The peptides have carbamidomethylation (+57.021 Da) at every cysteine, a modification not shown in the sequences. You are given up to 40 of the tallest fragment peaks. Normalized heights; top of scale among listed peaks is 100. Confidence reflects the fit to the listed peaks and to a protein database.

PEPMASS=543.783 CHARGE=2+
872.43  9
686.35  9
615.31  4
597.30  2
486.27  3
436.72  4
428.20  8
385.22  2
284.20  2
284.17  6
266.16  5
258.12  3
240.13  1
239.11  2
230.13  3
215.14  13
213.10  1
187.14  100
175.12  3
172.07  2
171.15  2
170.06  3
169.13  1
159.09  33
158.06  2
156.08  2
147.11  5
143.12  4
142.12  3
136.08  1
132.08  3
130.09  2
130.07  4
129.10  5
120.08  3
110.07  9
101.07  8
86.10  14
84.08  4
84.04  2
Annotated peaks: a2 at 187.14 | Imm-W at 159.09 | Imm-L/I at 86.10 | b2 at 215.14 | y7 at 872.43 | Imm-H at 110.07 | y6 at 686.35 | y7-NH3^2 at 428.20 | y2 at 284.17 | y1-H2O at 129.10 | y2-H2O at 266.16 | y1 at 147.11 | Imm-K-NH3 at 84.08 | y5 at 615.31 | y7^2 at 436.72 | y4 at 486.27 | int. WA at 258.12 | int. WA-CO at 230.13 | y5-H2O at 597.30 | y1-NH3 at 130.09 | y3 at 385.22 | int. TH at 239.11 | Imm-E-H2O at 84.04
Leading candidate: TIWAETTHK
Match confidence: near certain
Other contenders: -
Modifications: none | Molecular formula: C49H75N13O15 | Monoisotopic mass: 1085.5506 Da | Explained intensity: 85% | Bond coverage: 7 of 8 | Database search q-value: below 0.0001 | Residues the ladder does not order: T1-I2

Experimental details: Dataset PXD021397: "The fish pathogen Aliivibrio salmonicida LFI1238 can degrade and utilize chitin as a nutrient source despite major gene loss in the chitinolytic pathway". The sample under study is from Aliivibrio salmonicida LFI1238. Conditions of this sample: strain: LFI1238; medium: minimal medium with 1% beta-chitin as sole carbon source; time: mid-exponential phase. Proteins were digested with trypsin. Spectra were acquired by HCD fragmentation; the instrument was Q Exactive.